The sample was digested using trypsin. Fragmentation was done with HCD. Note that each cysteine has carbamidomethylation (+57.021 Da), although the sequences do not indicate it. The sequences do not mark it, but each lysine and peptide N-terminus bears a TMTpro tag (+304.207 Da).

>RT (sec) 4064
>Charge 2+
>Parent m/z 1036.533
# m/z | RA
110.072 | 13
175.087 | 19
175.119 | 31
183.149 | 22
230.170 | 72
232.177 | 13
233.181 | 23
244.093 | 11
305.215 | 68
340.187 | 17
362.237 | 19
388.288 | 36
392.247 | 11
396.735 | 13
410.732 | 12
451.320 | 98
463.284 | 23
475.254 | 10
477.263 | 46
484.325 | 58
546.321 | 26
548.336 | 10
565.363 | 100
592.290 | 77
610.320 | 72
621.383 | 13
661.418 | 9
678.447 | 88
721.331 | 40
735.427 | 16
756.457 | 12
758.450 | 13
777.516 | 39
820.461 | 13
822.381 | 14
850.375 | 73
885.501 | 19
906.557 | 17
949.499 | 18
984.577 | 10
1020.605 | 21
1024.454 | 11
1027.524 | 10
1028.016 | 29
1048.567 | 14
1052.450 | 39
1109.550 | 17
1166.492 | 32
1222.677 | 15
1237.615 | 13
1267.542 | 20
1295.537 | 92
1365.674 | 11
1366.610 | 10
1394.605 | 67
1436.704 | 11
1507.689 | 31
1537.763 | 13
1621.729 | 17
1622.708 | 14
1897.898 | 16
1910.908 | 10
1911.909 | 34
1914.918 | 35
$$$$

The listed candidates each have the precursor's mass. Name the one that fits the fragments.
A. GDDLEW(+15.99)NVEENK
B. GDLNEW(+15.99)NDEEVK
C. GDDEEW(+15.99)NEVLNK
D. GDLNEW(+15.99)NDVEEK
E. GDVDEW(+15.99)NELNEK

C - GDDEEW(+15.99)NEVLNK. Counting the matched b and y ions gives 7 for A, 4 for B, 18 for C, 4 for D and 4 for E.

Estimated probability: 90%
What each peak is: 244.093 -> internal NE, 305.215 -> whole tag, 362.237 -> b1, 451.320 -> y1, 477.263 -> b2, 548.336 -> y2-NH3, 565.363 -> y2, 592.290 -> b3, 661.418 -> y3-NH3, 678.447 -> y3, 721.331 -> b4, 777.516 -> y4, 822.381 -> a5, 850.375 -> b5, 906.557 -> y5, 1020.605 -> y6, 1024.454 -> a6, 1027.524 -> p-H2O²⁺, 1028.016 -> p-NH3²⁺, 1052.450 -> b6, 1166.492 -> b7, 1222.677 -> y7, 1267.542 -> a8, 1295.537 -> b8, 1366.610 -> a9, 1394.605 -> b9, 1507.689 -> b10, 1621.729 -> b11